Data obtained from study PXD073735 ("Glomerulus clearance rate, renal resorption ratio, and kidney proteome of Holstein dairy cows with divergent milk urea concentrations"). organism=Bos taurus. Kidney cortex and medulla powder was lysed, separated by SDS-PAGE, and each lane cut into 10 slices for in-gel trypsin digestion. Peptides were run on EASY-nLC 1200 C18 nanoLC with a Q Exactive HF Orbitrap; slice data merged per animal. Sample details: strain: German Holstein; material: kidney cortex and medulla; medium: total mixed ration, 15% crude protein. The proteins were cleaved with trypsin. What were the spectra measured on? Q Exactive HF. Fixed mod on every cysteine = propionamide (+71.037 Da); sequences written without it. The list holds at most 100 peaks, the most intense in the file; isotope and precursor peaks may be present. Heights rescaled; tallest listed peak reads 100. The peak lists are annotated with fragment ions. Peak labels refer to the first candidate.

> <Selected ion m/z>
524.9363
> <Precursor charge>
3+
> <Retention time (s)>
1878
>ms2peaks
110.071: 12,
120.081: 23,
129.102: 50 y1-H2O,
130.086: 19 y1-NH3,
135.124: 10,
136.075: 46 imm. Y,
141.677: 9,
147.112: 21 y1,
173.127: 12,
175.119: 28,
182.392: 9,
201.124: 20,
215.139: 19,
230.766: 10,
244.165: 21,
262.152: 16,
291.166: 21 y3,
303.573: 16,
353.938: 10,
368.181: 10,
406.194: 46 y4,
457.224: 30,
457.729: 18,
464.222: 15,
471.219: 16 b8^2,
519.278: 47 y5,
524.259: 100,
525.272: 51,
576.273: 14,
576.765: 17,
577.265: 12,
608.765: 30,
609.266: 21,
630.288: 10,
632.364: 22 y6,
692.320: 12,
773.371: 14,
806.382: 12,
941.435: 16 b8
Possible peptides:
* ADKKGDYYIIN[+0.9840]GSK (90%)
Modified residues: deamidation on N11
Error: +2.5 ppm
Explained intensity: 34%
Cleavages seen: 5 of 13
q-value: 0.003
Protein: Short/branched chain specific acyl-CoA dehydrogenase, mitochondrial (ACADSB, Q5EAD4)
Species: Bos taurus